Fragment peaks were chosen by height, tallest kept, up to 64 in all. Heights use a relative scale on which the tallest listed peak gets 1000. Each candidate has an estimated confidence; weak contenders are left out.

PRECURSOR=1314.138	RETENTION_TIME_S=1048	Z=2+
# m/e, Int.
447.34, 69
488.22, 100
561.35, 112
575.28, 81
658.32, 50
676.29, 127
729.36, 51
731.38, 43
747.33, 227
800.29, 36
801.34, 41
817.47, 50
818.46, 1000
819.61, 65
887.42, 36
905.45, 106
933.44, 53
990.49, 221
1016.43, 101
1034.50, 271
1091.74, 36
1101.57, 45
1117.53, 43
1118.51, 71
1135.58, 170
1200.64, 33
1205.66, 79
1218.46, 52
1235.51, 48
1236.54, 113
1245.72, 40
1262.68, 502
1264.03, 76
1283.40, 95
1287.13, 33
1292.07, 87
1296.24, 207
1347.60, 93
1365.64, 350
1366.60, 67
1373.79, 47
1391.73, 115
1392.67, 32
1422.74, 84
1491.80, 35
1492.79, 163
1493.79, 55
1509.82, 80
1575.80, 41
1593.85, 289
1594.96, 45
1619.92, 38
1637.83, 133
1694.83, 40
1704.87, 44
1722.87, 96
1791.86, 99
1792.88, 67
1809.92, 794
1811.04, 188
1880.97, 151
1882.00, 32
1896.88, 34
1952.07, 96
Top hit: (+229.16)-EESTAASETTEGSQGDSK(+42.01)NAK(+229.16) (almost certain, 99%)
Modified residues: a TMT 6/10/11-plex tag on the N-terminus, acetylation on K18 and a TMT 6/10/11-plex tag on K21 | Formula: C100[13C]8H177N27[15N]2O46 | Calculated monoisotopic mass: 2626.2612 Da | Protein: CREB-binding protein (CREBBP, Q92793) | Position in protein: 1566-1586 | Species: Homo sapiens | Observed mass: 2626.261 Da
Peak assignments: y2 = 447.34, y3 = 561.35, y4 = 731.38, y6 = 933.44, y7 = 990.49, y9 = 1205.66, y10 = 1262.68, y11 = 1391.73, y12 = 1492.79, y13 = 1593.85, y14 = 1722.87, y15 = 1809.92, y16 = 1880.97, y17 = 1952.07, b2 = 488.22, b3 = 575.28, b4 = 676.29, b5 = 747.33, b7 = 905.45, b8 = 1034.50, b9 = 1135.58, b10 = 1236.54, b11 = 1365.64, b12 = 1422.74, b13 = 1509.82, b14 = 1637.83, b15 = 1694.83, b17 = 1896.88, y8-NH3 = 1101.57, y10-NH3 = 1245.72, y11-H2O = 1373.79, y13-H2O = 1575.80, y14-H2O = 1704.87, b4-H2O = 658.32, b5-H2O = 729.36, b6-H2O = 800.29, b7-H2O = 887.42, b8-H2O = 1016.43, b9-H2O = 1117.53, b10-H2O = 1218.46, b11-H2O = 1347.60, b13-H2O = 1491.80, b6 or y5 = 818.46, y15-H2O or b16-H2O = 1791.86, b11 iso1 = 1366.60, y11 iso1 = 1392.67, y12 iso1 = 1493.79, y13 iso1 = 1594.96, y15 iso1 = 1811.04, y16 iso1 = 1882.00

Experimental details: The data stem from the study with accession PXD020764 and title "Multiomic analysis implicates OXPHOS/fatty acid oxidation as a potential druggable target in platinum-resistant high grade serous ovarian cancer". The sample analysed here came from Homo sapiens. Sample conditions: material: cells; health: high grade serous ovarian cancer; extract: acetyl-lysine peptide enrichment (acetylome); multiplexed conditions: cell line pairs (platinum-sensitive and resistant), carboplatin 8 h, 24 h or vehicle, plus bridge channel. Enzymatic digestion was performed using trypsin. The spectra come from Orbitrap Fusion, and fragmentation was by CID. Low-resolution MS/MS; allow 0.5 m/z on fragment masses.